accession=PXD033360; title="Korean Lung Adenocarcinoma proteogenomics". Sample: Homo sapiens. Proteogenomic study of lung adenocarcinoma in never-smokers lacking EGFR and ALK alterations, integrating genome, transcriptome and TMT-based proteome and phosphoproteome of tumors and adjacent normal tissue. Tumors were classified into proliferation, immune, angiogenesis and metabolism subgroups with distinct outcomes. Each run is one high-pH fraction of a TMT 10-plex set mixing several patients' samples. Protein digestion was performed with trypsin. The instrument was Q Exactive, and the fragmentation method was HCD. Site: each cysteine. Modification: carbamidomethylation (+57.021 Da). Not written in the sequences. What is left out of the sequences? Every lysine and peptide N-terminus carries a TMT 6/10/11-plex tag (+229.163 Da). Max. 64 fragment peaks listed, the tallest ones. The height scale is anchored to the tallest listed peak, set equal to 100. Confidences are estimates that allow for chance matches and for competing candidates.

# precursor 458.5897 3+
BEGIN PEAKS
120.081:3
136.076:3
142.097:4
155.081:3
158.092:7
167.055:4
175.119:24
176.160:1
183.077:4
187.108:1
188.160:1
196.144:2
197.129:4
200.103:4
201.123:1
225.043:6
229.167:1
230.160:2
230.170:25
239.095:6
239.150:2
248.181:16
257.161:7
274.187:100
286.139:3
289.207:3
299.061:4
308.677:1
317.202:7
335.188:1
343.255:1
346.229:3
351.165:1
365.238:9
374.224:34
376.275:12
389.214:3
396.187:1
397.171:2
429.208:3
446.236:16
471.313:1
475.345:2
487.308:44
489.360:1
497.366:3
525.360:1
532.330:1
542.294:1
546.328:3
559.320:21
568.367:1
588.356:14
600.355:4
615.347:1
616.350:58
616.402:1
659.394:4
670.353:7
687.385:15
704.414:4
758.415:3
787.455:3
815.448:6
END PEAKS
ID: SGIEAQLGDVR
Confidence: 99%
Modifications: only the fixed ones
Chemical formula: C55[13C]4H101N16[15N]O20
Calculated monoisotopic mass: 1372.7513 Da
Precursor error: -3.0 ppm
Explained intensity: 77%
Protein: Keratin, type I cytoskeletal 19 (KRT19, P08727)
Location: 343-353
Species: Homo sapiens
Precursor neutral mass: 1372.747 Da
Peptide ends: one end was not made by the enzyme
Annotated peaks:
- 175.119: y1
- 274.187: y2
- 389.214: y3
- 446.236: y4
- 559.320: y5
- 758.415: y7
- 317.202: b1
- 374.224: b2
- 487.308: b3
- 616.350: b4
- 687.385: b5
- 815.448: b6
- 158.092: y1-NH3
- 257.161: y2-NH3
- 429.208: y4-NH3
- 542.294: y5-NH3
- 670.353: y6-NH3
- 335.188: y6-H2O(2+)
- 289.207: a1
- 346.229: a2
- 588.356: a4
- 659.394: a5
- 787.455: a6
- 200.103: int. AQ
- 286.139: int. LGD
- 230.170: tag ion